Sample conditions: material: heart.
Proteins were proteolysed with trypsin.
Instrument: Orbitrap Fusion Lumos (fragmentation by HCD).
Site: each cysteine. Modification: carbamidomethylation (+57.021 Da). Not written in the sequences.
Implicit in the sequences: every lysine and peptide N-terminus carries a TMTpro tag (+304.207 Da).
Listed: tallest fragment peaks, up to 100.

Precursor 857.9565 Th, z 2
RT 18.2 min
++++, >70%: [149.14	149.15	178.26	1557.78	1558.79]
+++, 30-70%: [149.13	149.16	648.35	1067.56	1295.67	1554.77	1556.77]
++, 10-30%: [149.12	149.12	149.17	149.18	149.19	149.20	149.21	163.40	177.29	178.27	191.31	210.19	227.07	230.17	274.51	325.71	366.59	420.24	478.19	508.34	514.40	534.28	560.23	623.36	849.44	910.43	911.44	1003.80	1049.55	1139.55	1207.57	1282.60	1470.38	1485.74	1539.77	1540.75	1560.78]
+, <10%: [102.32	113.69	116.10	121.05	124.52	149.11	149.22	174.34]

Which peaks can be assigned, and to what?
{"508.34": "y2+", "623.36": "y3+", "1067.56": "y6+", "534.28": "y6++", "1295.67": "y8+", "420.24": "b1+", "1207.57": "b7+", "1049.55": "y6-H2O+", "849.44": "precursor-NH3++", "560.23": "DQCR internal"}

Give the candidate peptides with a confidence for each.
DLDQCRDGK
Estimated probability: 0.95
Not ruled out: none

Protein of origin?
Protein S100-A10 (S100a10, P08207), residues 58 to 66.